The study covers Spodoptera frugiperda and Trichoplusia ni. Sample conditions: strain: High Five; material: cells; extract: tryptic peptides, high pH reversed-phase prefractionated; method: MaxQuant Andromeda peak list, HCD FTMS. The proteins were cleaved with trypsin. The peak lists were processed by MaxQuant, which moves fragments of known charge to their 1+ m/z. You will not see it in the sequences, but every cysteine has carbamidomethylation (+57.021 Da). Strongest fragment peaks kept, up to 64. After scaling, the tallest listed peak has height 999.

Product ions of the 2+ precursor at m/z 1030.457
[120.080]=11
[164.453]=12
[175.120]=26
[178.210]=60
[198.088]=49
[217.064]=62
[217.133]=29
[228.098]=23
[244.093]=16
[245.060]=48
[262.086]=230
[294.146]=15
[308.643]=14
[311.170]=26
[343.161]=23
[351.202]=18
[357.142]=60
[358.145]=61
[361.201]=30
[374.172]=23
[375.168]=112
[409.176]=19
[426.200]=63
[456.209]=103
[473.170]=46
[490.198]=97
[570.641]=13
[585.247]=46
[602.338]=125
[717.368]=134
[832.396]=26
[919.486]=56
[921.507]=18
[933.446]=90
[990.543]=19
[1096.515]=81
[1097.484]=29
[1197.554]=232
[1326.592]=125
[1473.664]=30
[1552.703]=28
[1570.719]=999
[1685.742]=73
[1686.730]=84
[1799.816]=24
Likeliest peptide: M(ox)NLDPFETYTDDQIWR (confidence 99%)
Mods: oxidation on M1
Intensity explained: 80%
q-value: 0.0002
Observed mass: 2058.899 Da
Fragment assignments: imm. F 120.08, y1 175.12, b2-CH4SO 198.09, DQ internal 244.09, b2-NH3 245.06, b2 262.09, b3-CH4SO 311.17, NLD internal 343.16, b3-NH3 358.15, y2 361.20, PFE internal 374.17, b3 375.17, b4-CH4SO 426.20, b4-NH3 473.17, b4 490.20, y4 602.34, y5 717.37, y6 832.40, y7 933.45, y8 1096.52, y9 1197.55, y10 1326.59, y11 1473.66, y12-H2O 1552.70, y12 1570.72, y13 1685.74